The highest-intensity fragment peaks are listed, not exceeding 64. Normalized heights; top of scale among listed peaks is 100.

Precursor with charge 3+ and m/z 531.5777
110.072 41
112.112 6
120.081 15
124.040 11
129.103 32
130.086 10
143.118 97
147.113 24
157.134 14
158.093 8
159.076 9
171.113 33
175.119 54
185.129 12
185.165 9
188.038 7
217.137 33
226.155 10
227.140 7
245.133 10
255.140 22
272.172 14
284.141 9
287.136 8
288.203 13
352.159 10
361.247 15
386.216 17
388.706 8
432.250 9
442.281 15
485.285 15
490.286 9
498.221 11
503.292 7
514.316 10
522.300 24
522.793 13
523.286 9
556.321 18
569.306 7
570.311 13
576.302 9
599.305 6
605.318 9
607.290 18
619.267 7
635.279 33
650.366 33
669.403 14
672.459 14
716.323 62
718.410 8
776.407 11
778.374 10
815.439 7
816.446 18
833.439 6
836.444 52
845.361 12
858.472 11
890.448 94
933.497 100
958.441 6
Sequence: (+26)-IDADGHLEPGEEER
Match confidence: 35%
Measured neutral mass: 1591.711 Da
Fragment assignments:
110.072: H immonium
112.112: a1
158.093: y1-NH3
175.119: y1
227.140: a2
287.136: y2-NH3
498.221: b5
619.267: y5
635.279: b6
716.323: y6
845.361: y7
958.441: y8

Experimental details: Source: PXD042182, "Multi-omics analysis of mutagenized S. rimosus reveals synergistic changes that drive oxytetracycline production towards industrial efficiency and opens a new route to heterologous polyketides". The specimen is from Streptomyces rimosus subsp. rimosus. Experimental condition: material: cells. Proteolysis: trypsin. The instrument was Q Exactive HF. Peaks come from MaxQuant's processed lists, in which most multiply charged fragments are given as 1+.